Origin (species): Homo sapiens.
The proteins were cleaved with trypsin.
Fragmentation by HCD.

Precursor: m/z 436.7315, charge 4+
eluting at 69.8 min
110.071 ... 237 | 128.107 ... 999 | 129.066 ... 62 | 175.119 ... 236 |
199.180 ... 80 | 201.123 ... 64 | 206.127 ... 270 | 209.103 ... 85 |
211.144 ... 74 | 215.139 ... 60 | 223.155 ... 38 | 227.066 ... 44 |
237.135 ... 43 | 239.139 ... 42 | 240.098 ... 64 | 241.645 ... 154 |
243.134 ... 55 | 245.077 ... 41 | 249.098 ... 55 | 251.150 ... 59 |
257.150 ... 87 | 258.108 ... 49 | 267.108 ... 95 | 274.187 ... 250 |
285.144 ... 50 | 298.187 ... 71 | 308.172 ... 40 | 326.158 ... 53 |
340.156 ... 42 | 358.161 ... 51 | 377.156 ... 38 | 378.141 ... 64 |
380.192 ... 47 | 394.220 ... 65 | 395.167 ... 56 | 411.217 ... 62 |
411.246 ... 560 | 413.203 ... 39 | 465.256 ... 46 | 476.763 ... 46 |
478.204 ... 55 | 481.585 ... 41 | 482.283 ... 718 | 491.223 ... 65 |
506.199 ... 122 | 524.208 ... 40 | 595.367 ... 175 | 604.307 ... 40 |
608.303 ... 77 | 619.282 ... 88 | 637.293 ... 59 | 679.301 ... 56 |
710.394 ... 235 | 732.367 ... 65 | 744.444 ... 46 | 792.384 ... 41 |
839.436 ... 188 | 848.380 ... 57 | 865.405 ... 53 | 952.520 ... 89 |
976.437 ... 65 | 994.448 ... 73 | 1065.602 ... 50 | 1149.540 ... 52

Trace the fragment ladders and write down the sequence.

Precursor m/z 436.7315, charge 4+, neutral mass 1742.897 Da.

y ladder as read from the C-terminus, with water plus a proton (19.018) as the base:
y1 175.119: +156.101 = R
y2 274.187: +99.068 = V
y3 411.246: +137.059 = H
y4 482.283: +71.037 = A
y5 595.367: +113.084 = L/I
y6 710.394: +115.027 = D
y7 839.436: +129.042 = E
y8 952.520: +113.084 = L/I
y9 1065.602: +113.082 = L/I
Difference between MH+ and the last y ion: 678.30 = a stretch of undetermined residues

b ladder, starting at 1.007 for a proton, read from the N-terminus:
b2 285.144: +284.137 = a gap that could be F + H
b3 413.203: +128.059 = Q
b5 679.301: +266.098 = a gap that could be E + H
b6 792.384: +113.083 = L/I
b ion 1149.540: +357.156 = a stretch of undetermined residues

That gives [284.137]Q[266.098]LLEDLAHVR; these steps do not settle the rest. L stands for leucine or isoleucine, which have the same mass.

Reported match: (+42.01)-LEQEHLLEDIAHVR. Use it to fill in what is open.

284.137 Da is (+42.01)-LE, whose residues add up to 284.137.
266.098 Da is EH, whose residues add up to 266.102.
Total: 1742.895 Da calculated, 1742.897 Da from the precursor.

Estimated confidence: confident, 99%
Explained peaks:
| m/z | ion |
|---|---|
| 110.071 | imm. H |
| 128.107 | a1 |
| 175.119 | y1 |
| 206.127 | y3^2+ |
| 209.103 | int AH |
| 215.139 | int LE-CO |
| 223.155 | int HL-CO |
| 227.066 | int ED-H2O |
| 237.135 | int HV |
| 240.098 | int EQ-H2O |
| 241.645 | y4^2+ |
| 243.134 | int LE |
| 245.077 | int ED |
| 249.098 | int EH-H2O |
| 251.150 | int HL |
| 257.150 | a2 |
| 258.108 | int EQ |
| 267.108 | int EH |
| 274.187 | y2 |
| 285.144 | b2 |
| 298.187 | y5^2+ |
| 308.172 | int AHV |
| 340.156 | b5^2+ |
| 358.161 | int LED |
| 377.156 | int QEH-H2O |
| 380.192 | int EHL |
| 394.220 | y3-NH3 |
| 395.167 | int QEH |
| 411.217 | y7-H2O^2+ |
| 411.246 | y3 |
| 413.203 | b3 |
| 465.256 | y4-NH3 |
| 476.763 | y8^2+ |
| 482.283 | y4 |
| 524.208 | int EQEH |
| 595.367 | y5 |
| 679.301 | b5 |
| 710.394 | y6 |
| 792.384 | b6 |
| 839.436 | y7 |
| 952.520 | y8 |
| 1065.602 | y9 |
| 1149.540 | b9 |